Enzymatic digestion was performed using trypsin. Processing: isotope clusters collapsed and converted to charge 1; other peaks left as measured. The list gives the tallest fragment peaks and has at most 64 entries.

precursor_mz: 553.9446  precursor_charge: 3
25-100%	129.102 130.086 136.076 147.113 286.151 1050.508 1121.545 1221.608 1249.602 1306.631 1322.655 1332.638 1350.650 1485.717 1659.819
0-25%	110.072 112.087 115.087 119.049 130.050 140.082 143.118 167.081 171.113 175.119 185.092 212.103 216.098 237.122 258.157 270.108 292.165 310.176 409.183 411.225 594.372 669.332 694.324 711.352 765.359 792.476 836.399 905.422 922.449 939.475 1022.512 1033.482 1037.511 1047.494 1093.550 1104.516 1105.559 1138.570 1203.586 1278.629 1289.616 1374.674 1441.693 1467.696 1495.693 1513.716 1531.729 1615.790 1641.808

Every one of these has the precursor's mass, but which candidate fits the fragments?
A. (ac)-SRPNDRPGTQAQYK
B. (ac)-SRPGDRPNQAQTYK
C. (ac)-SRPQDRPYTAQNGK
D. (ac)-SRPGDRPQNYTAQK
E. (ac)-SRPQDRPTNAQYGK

B, (ac)-SRPGDRPNQAQTYK.

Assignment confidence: confident, 99%
Peak assignments:
- 147.113: y1
- 310.176: y2
- 411.225: y3
- 1374.674: y12
- 130.050: b1
- 286.151: b2
- 711.352: b6
- 922.449: b8
- 1050.508: b9
- 1121.545: b10
- 1249.602: b11
- 1350.650: b12
- 1513.716: b13
- 129.102: y1-18
- 130.086: y1-17
- 292.165: y2-18
- 1203.586: y10-17
- 212.103: b4-17^2+
- 694.324: b6-17
- 905.422: b8-17
- 1033.482: b9-17
- 1104.516: b10-17
- 1332.638: b12-18
- 1495.693: b13-18
- 258.157: a2
- 1022.512: a9
- 1093.550: a10
- 1221.608: a11
- 1322.655: a12
- 1485.717: a13
- 1659.819: precursor
- 270.108: internal PGD
- 112.087: imm. R-17
- 136.076: imm. Y